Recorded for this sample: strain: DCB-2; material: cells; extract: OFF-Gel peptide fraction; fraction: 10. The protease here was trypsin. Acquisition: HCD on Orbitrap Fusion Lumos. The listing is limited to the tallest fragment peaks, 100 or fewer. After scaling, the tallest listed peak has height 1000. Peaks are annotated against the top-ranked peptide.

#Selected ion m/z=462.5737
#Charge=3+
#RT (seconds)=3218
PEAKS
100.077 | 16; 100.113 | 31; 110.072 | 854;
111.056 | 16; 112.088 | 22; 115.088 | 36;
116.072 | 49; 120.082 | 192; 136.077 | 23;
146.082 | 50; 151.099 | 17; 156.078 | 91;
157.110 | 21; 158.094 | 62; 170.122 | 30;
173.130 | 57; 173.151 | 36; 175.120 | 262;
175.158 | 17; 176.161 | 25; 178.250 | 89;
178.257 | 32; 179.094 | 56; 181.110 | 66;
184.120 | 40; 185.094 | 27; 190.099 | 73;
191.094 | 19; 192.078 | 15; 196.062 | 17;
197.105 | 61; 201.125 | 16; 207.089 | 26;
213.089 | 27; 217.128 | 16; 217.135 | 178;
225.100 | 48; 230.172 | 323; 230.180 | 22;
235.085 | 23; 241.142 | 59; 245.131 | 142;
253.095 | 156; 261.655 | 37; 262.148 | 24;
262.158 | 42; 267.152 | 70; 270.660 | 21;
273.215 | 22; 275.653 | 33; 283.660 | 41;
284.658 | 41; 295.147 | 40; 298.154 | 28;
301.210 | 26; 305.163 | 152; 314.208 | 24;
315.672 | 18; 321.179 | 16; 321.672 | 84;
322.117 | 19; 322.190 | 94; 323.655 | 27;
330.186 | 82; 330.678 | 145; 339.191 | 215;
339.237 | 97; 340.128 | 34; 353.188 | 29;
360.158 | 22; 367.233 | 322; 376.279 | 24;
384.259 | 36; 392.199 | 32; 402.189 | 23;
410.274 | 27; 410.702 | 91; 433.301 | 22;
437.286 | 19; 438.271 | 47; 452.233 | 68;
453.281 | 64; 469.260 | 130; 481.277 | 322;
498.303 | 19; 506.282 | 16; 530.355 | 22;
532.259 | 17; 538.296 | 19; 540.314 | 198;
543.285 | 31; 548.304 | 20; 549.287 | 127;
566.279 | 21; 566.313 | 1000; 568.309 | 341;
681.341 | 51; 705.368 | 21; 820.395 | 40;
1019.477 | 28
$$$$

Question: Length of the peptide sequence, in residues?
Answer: Length: 9 residues.

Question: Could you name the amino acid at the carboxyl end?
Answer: R (arginine).

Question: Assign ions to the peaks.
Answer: {"y_1": 175.120, "y_2": 322.190, "y_3": 469.260, "y_4": 566.313, "y_4++": 283.660, "y_5": 681.341, "y_8": 1019.477, "b_1": 367.233, "b_1++": 184.120, "b_2": 481.277, "b_2++": 241.142, "b_3": 568.309, "b_3++": 284.658, "b_4": 705.368, "b_4++": 353.188, "b_5": 820.395, "b_5++": 410.702, "y_1-H2O": 157.110, "y_1-NH3": 158.094, "y_2-NH3": 305.163, "y_3-NH3": 452.233, "y_4-H2O": 548.304, "y_4-NH3": 549.287, "b_3-H2O++": 275.653, "b_5-NH3++": 402.189, "a_1": 339.237, "a_2": 453.281, "a_3": 540.314, "int(DP-CO)": 185.094, "int(SH-CO)": 197.105, "int(SH-H2O)": 207.089, "int(DP)": 213.089, "int(PF-CO)": 217.135, "int(SH)": 225.100, "int(PF)": 245.131, "int(HD)": 253.095, "int(FF-CO)": 267.152, "int(FF)": 295.147, "int(SHD-H2O)": 322.117, "int(SHD)": 340.128, "int(DPF)": 360.158, "int(PFF)": 392.199, "Imm-H": 110.072, "Imm-R-NH3": 112.088, "Imm-F": 120.082, "whole tag": 230.172}

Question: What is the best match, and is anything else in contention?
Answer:
1) (tmt)-HNSHDPFFR | 99%

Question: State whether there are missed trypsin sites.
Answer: No missed sites.